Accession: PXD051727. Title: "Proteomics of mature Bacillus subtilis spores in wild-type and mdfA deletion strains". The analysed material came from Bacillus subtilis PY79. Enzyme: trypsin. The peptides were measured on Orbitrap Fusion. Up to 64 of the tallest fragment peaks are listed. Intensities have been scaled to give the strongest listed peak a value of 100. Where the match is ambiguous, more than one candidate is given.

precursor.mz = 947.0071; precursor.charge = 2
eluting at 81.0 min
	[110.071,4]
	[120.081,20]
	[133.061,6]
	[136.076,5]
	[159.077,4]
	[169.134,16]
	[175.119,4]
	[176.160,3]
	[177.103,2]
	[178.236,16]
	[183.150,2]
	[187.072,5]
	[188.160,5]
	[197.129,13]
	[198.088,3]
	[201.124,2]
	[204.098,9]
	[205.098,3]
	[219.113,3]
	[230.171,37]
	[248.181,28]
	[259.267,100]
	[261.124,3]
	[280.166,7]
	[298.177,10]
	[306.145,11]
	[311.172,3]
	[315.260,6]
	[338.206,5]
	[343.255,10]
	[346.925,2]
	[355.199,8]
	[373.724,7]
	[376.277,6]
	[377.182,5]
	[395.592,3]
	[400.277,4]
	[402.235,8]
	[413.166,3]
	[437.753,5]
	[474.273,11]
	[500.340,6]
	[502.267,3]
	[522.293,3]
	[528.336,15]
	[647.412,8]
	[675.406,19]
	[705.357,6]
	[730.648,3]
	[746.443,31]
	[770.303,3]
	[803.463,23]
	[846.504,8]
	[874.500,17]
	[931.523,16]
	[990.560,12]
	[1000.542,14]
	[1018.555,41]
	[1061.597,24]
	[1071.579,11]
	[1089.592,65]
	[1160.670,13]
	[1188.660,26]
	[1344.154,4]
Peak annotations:
- 133.061: y1 +N
- 204.098: y2 +A
- 705.357: y7
- 343.255: b1 +(+229.16)-I
- 400.277: b2 +G
- 528.336: b3 +Q
- 675.406: b4 +F
- 746.443: b5 +A
- 803.463: b6 +G
- 874.500: b7 +A
- 931.523: b8 +G
- 1018.555: b9 +S
- 1089.592: b10 +A
- 1188.660: b11 +V
- 187.072: y2-17
- 1000.542: b9-18
- 1071.579: b10-18
- 315.260: a1
- 500.340: a3
- 647.412: a4
- 846.504: a7
- 990.560: a9
- 1061.597: a10
- 1160.670: a11
- 159.077: SA internal
- 169.134: VP-28 internal
- 177.103: GF-28 internal
- 197.129: VP internal
- 201.124: VT internal
- 205.098: GF internal
- 219.113: FA internal
- 280.166: PVT-18 internal
- 298.177: PVT internal
- 306.145: TGF internal
- 355.199: SAVP internal
- 377.182: TGFA internal
- 502.267: PVTGF internal
- 120.081: imm(F)
- 230.171: whole tag
Leading candidate: (+229.16)-IGQFAGAGSAVPVTGFAN, probability 0.99
PTMs: a TMT 6/10/11-plex tag on the N-terminus
Calculated mass: 1891.9995 Da
Precursor error: +0.1 ppm
Explained intensity: 69%
Bonds covered: 13 of 17
Protein match: Stage V sporulation protein AC (spoVAC, P40868)
Residues: 81-98
Observed mass: 1892.000 Da
Specificity: one end was not made by the enzyme
Residues whose order the peaks leave open: P12-F16